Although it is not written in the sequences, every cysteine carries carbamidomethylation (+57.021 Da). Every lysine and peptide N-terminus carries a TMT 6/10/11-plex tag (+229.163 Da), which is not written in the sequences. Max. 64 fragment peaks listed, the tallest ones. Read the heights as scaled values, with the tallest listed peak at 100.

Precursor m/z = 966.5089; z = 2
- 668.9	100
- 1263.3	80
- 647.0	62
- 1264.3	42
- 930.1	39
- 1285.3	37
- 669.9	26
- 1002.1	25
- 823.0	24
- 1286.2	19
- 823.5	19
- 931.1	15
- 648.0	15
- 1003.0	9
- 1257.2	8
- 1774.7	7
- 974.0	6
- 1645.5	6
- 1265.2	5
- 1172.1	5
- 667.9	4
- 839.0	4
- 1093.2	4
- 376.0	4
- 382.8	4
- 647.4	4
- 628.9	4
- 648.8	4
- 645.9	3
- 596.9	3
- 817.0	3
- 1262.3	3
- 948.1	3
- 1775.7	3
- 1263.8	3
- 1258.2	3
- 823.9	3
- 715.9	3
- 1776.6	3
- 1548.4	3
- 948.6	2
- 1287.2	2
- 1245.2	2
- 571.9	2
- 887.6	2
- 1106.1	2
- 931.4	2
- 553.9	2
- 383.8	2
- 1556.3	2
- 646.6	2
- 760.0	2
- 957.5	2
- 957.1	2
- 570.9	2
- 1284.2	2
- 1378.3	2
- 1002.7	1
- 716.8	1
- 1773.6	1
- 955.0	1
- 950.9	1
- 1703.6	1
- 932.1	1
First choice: GPP(ox)GDP(ox)GYP(ox)GIP(ox)GTK, 70%
Fragment annotation:
ion	m/z
y1+ +K	376.0
y4+ +P(ox)GT	647.0
y6+ +GI	817.0
y7+ +P(ox)	930.1
y8+ +Y	1093.2
y10+ +P(ox)G	1263.3
y13+ +P(ox)GD	1548.4
y14+ +P	1645.5
y14++	823.0
b4+	553.9
b5+ +D	668.9
b7+ +P(ox)G	839.0
b8+ +Y	1002.1
b10+ +P(ox)G	1172.1
b11+ +I	1285.3
b14+ +P(ox)GT	1556.3
y4-H2O+	628.9
y10-H2O+	1245.2
a8+	974.0
a11+	1257.2
b5+ iso1	669.9
y7+ iso1	931.1
b11+ iso1	1286.2

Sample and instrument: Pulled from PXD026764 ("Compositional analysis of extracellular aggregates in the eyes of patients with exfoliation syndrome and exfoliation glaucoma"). Material from Homo sapiens was analysed. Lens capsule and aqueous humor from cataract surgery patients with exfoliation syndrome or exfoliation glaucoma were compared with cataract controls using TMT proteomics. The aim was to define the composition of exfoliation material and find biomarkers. Capsules decellularized, lysed in SDS, S-trap trypsin digestion, TMT 11-plex labeling, pH 9 reversed-phase step elution by ACN percentage, then low-pH C18 nanoLC on Orbitrap Fusion with MS3 reporter detection. Sample details: material: lens capsule; fraction: 21% acetonitrile elution step. The proteins underwent trypsin digestion. Mass spectrometer: Orbitrap Fusion. Fragmentation method: CID. The fragment scans are low resolution (about ±0.5 m/z).